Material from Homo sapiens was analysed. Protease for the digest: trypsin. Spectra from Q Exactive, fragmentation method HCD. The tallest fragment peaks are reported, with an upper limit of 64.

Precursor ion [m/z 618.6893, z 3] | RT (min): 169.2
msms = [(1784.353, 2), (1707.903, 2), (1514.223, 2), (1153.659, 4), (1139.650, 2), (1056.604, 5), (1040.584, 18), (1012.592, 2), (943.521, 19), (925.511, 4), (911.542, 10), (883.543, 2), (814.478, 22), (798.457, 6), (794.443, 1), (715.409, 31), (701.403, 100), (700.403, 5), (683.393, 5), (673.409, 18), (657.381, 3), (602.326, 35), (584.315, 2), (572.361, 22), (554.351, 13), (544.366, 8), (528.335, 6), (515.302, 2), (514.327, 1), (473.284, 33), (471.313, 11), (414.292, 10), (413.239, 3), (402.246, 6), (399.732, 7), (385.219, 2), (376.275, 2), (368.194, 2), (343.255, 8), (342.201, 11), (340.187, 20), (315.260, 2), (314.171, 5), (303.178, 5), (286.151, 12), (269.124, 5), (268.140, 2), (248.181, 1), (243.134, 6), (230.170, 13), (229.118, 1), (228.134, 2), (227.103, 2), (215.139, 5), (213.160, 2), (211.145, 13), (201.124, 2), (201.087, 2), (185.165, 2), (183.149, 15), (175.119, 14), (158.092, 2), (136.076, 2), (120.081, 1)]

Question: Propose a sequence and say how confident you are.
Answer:
- [TMT6plex]-LAGTQ[Deamidated]PLEVLEAVQR	0.99

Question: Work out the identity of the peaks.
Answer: 175.12 [y1]; 303.18 [y2]; 402.25 [y3]; 473.28 [y4]; 602.33 [y5]; 715.41 [y6]; 814.48 [y7]; 943.52 [y8]; 1056.60 [y9]; 1153.66 [y10]; 343.26 [b1]; 414.29 [b2]; 471.31 [b3]; 572.36 [b4]; 701.40 [b5]; 798.46 [b6]; 911.54 [b7]; 1040.58 [b8]; 1139.65 [b9]; 158.09 [y1-NH3]; 286.15 [y2-NH3]; 385.22 [y3-NH3]; 584.32 [y5-H2O]; 925.51 [y8-H2O]; 554.35 [b4-H2O]; 683.39 [b5-H2O]; 315.26 [a1]; 544.37 [a4]; 673.41 [a5]; 883.54 [a7]; 1012.59 [a8]; 183.15 [int. PL-CO]; 185.17 [int. VL-CO]; 201.09 [int. EA]; 201.12 [int. EV-CO]; 211.15 [int. PL]; 213.16 [int. VL]; 215.14 [int. LE-CO]; 227.10 [int. Q[Deamidated]P]; 228.13 [int. VQ]; 229.12 [int. EV]; 243.13 [int. LE]; 314.17 [int. LEA]; 340.19 [int. Q[Deamidated]PL]; 342.20 [int. LEV]; 413.24 [int. VLEA]; 230.17 [cleaved tag]